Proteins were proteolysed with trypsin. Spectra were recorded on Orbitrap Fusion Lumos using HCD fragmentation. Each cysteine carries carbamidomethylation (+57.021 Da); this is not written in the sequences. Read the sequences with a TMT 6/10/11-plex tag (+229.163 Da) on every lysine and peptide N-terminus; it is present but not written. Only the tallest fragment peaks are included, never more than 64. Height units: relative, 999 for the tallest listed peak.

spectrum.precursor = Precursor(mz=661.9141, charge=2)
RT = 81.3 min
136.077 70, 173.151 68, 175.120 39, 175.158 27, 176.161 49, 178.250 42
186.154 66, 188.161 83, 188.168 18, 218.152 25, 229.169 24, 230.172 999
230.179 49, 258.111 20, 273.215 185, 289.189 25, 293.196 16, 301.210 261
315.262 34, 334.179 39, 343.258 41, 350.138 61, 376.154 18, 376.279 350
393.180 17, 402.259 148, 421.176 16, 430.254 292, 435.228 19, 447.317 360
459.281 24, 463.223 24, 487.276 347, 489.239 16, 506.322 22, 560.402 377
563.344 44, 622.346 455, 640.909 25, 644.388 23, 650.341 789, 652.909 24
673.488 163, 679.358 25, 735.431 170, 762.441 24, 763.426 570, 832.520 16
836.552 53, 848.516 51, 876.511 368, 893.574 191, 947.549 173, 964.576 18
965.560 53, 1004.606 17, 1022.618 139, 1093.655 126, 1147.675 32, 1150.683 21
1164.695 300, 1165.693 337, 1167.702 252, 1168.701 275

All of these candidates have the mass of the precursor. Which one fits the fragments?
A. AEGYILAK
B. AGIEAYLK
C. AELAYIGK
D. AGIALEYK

AEGYILAK, listed as A. b and y ions matched in the spectrum: 14 for A, 4 for B, 6 for C and 4 for D.

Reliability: 0.99
Fragment assignments: 136.077 = imm Y, 230.172 = intact tag, 273.215 = a1, 301.210 = b1, 334.179 = internal GYI, 350.138 = internal EGY, 376.279 = y1, 402.259 = a2, 430.254 = b2, 447.317 = y2, 459.281 = a3, 463.223 = internal EGYI, 487.276 = b3, 560.402 = y3, 622.346 = a4, 650.341 = b4, 652.909 = parent-H2O++, 673.488 = y4, 735.431 = a5, 763.426 = b5, 836.552 = y5, 848.516 = a6, 876.511 = b6, 893.574 = y6, 947.549 = b7, 1004.606 = y7-H2O, 1022.618 = y7